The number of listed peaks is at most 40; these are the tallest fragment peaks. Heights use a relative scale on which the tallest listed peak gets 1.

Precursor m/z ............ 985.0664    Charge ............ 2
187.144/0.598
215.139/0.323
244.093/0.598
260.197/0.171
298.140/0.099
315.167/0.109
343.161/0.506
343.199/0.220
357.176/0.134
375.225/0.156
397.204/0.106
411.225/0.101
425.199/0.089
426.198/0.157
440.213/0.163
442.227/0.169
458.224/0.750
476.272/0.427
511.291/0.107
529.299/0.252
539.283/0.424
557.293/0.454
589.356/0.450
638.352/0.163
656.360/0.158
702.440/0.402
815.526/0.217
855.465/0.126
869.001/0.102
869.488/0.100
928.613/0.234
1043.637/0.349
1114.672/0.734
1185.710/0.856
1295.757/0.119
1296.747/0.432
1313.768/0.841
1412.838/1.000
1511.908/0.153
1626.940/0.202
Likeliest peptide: TIQDVVQAADLLLLTDLK
Assignment confidence: 0.99
Modified residues: none; Elemental formula: C88H153N21O29; Bonds covered: 15 of 17; Protein: Gigaxonin (GAN, Q9H2C0); Residues: 101-118; Measured neutral mass: 1968.118 Da; Order not shown by the fragments: T1-I2, L17-K18
Interpreted peaks:
| m/z | ion |
|---|---|
| 260.197 | y2 +LK |
| 375.225 | y3 +D |
| 476.272 | y4 +T |
| 589.356 | y5 +L |
| 702.440 | y6 +L |
| 815.526 | y7 +L |
| 928.613 | y8 +L |
| 1043.637 | y9 +D |
| 1114.672 | y10 +A |
| 1185.710 | y11 +A |
| 1313.768 | y12 +Q |
| 1412.838 | y13 +V |
| 1511.908 | y14 +V |
| 1626.940 | y15 +D |
| 215.139 | b2 +TI |
| 343.199 | b3 +Q |
| 458.224 | b4 +D |
| 557.293 | b5 +V |
| 656.360 | b6 +V |
| 855.465 | b8 +QA |
| 1295.757 | y12-H2O |
| 1296.747 | y12-NH3 |
| 869.001 | y16-H2O 2+ |
| 869.488 | y16-NH3 2+ |
| 440.213 | b4-H2O |
| 539.283 | b5-H2O |
| 638.352 | b6-H2O |
| 187.144 | a2 |
| 529.299 | a5 |
| 244.093 | internal QD |
| 343.161 | internal QDV |
| 357.176 | internal IQD |
| 442.227 | internal QDVV |

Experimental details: Species of origin: Homo sapiens. Frag. method: HCD.